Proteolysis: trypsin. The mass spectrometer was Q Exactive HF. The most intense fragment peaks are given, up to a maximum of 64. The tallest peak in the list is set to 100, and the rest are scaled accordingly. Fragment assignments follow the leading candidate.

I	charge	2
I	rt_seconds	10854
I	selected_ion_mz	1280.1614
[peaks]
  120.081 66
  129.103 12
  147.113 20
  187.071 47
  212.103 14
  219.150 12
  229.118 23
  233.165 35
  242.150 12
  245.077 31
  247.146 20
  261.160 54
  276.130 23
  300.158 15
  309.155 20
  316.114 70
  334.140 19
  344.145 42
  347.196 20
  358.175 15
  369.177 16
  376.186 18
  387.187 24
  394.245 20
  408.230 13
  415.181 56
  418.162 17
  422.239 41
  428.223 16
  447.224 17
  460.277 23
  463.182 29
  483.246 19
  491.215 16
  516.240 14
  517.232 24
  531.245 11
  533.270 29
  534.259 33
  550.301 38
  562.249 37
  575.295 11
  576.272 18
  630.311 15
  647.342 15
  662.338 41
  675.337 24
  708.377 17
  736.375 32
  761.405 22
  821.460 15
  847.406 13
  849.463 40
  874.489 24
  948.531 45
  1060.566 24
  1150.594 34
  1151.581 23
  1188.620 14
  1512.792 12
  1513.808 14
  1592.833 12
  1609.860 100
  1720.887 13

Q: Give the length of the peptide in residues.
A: It has 22 residues.

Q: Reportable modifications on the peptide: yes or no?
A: No, none to report.

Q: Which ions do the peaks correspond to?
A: {"y1": 147.113, "y3": 347.196, "y4": 460.277, "y6": 662.338, "y7": 761.405, "y8": 874.489, "y9": 1060.566, "y10": 1188.620, "y12++": 708.377, "y13": 1512.792, "y14": 1609.860, "b2": 187.071, "b3": 316.114, "b4": 415.181, "b5": 562.249, "b6": 675.337, "y1-H2O": 129.103, "y14-NH3": 1592.833, "y15-NH3": 1720.887, "a4": 387.187, "a5": 534.259, "a6": 647.342, "int. DIA": 300.158, "int. PPN": 309.155, "int. DEV": 344.145, "int. EVF-H2O": 358.175, "int. EVF": 376.186, "int. FLF": 408.230, "int. PPNI": 422.239, "int. DEVF": 491.215, "int. PPNIQ": 550.301, "int. PPNIQW": 736.375, "imm F": 120.081, "y13 iso1": 1513.808}

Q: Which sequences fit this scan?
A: ADEVFLFQPPNIQWLVSDIAEK (firm, 99%)